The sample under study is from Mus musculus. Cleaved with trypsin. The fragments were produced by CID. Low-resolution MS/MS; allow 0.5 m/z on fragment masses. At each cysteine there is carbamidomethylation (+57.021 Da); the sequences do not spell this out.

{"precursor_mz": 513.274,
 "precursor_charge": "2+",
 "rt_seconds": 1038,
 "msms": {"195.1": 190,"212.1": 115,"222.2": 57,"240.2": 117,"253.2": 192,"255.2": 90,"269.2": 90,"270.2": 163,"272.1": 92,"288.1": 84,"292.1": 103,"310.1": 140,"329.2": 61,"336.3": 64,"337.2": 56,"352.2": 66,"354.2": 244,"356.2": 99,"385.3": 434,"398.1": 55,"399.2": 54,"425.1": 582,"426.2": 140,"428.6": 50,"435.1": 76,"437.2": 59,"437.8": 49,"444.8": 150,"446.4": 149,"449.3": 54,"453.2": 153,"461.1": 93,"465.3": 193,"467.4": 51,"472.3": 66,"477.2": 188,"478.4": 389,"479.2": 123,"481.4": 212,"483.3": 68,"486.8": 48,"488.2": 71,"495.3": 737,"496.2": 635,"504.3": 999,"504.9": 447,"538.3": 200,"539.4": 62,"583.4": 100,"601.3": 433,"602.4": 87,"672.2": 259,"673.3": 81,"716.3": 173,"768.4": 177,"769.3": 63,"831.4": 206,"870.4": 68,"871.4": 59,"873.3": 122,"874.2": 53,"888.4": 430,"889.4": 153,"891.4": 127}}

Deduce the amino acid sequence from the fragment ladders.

Precursor record: m/z 513.274 | charge 2+ | neutral mass 1024.533 Da.

Stepping through the y ions from the C-terminus, beginning from water plus a proton (19.018):
y ion 240.2: +221.2 = a stretch that the mass alone does not identify
y ion 354.2: +114.0 = N
y ion 488.2: +134.0 = a stretch that the mass alone does not identify
y ion 601.3: +113.1 = L/I
y ion 716.3: +115.0 = D
y ion 831.4: +115.1 = D
y ion 888.4: +57.0 = G
From the last y ion up to MH+: 137.1 = H

b ions: N-terminus first, starting mass one proton (1.007):
b2 195.1: +194.1 = a mass that would fit G + H, or P + P
b3 310.1: +115.0 = D
b4 425.1: +115.0 = D
b5 538.3: +113.2 = L/I
b ion 672.2: +133.9 = a stretch that the mass alone does not identify
b ion 873.3: +201.1 = a mass that would fit N + S
From the last b ion up to MH+ less water: 134.2 = a stretch that the mass alone does not identify

The complement of y 240.2 lies 87.0 from b 873.3: S

These steps get as far as HGDDL[133.9 Da]NS[134.2 Da], leaving the gaps open. Read L as L or I.

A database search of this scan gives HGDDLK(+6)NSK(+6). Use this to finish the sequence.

- K(+6): calculated 134.115, observed 133.9
- K(+6): calculated 134.115, observed 134.2
Peptide mass: 1024.534 Da (calculated).

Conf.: 0.99
What each peak is:
mz,ion
504.3,prec-H2O 2+
425.1,b4
601.3,y5
888.4,y8
672.2,b6
354.2,y3
831.4,y7
538.3,b5
195.1,b2
768.4,b7-H2O
716.3,y6
889.4,y8 isotope
444.8,y8 2+
310.1,b3
426.2,b4 isotope
873.3,b8
240.2,y2
292.1,b3-H2O
583.4,y5-H2O
602.4,y5 isotope
673.3,b6 isotope
488.2,y4
870.4,y8-H2O
336.3,y3-H2O
539.4,b5 isotope
222.2,y2-H2O
874.2,b8 isotope